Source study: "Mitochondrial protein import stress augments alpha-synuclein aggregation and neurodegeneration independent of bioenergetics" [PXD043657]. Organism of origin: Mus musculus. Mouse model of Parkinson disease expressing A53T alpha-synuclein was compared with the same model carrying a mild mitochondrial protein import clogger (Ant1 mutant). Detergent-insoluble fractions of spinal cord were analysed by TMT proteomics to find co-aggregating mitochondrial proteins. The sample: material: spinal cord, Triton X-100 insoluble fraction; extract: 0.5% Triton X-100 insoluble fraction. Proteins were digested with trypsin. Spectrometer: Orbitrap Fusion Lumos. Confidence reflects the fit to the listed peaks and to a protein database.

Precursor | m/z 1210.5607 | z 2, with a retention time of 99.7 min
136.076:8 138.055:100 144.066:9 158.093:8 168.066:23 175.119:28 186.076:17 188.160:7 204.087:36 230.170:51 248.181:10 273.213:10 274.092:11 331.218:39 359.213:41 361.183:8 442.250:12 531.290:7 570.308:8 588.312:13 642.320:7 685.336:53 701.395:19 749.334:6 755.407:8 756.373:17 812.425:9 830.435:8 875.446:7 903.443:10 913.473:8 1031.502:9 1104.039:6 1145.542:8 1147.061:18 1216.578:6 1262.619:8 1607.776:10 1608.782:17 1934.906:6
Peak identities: immonium Y at 136.08, y1-NH3 at 158.09, y1 at 175.12, intact tag at 230.17, a1 at 331.22, b1 at 359.21, y3 at 361.18, b2-CH4SO at 442.25, y5 at 531.29, b3-CH4SO at 570.31, y6 at 588.31, b4-CH4SO at 685.34, y7 at 701.40, b4 at 749.33, b5-CH4SO at 756.37, y8-H2O at 812.43, y8 at 830.44, b6-CH4SO at 903.44, y9-CH4SO at 913.47, b7-CH4SO at 1031.50, b8-CH4SO at 1145.54, b9-CH4SO at 1216.58, y15-CH4SO at 1607.78, y15-CH4SO 13C at 1608.78
Match: [TMT6plex]-EM[Oxidation]QDAFQNAYM[Oxidation]ELGGLGER (highly likely)
Mods: a TMT 6/10/11-plex tag on the N-terminus, oxidation on M2 and oxidation on M11
Calculated mass: 2419.0987 Da
Matched intensity: 59%
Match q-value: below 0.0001
Source protein: Sodium/potassium-transporting ATPase subunit alpha-2 (Atp1a2, Q6PIE5)
Protein's organism: Mus musculus
Measured neutral mass: 2419.107 Da
Order not fixed by the main ion series: M2-D4, A5-M11, G15-L16, G17-E18